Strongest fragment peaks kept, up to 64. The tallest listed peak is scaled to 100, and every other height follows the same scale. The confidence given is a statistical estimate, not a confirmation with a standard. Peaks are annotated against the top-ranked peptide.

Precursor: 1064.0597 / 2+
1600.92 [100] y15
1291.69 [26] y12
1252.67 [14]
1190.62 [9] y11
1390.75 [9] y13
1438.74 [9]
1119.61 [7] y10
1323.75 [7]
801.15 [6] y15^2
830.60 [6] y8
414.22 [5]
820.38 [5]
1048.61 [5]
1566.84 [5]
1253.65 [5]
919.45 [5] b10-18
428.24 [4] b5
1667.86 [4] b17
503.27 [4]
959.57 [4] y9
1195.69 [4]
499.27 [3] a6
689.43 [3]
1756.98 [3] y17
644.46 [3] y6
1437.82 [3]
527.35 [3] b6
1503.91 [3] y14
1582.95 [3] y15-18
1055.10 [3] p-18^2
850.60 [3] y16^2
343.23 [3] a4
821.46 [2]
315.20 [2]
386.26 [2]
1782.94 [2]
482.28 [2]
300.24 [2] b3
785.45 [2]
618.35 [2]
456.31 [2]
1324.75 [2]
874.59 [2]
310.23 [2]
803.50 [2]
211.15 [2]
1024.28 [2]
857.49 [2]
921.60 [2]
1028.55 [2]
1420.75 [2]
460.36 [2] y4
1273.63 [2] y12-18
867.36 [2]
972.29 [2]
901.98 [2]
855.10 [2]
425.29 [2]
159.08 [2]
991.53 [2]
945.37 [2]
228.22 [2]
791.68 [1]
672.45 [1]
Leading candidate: IADAGVPLVTAC(+57.02)EGEALSVVR
Posterior probability: 99%
Runners-up: -
PTMs: carbamidomethylation on C12
Molecular formula: C91H155N25O31S
Calculated monoisotopic mass: 2126.1042 Da
Error: +0.3 ppm
Intensity explained: 63%
Backbone bonds with an ion: 13 of 20

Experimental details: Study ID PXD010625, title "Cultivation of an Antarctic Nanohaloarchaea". Sample conditions: run type: fraction series; organism: Candidatus Nanohaloarchaeum antarcticus with Halorubrum lacusprofundi (enrichment co-culture); material: cells (whole cell protein extract); extract: SDS-PAGE gel slice, in-gel trypsin digest; fraction: gel slice 95-175 kDa. The protease used was trypsin. Acquisition was done on Orbitrap Fusion Lumos. Expect fragment mass errors of up to 0.5 m/z.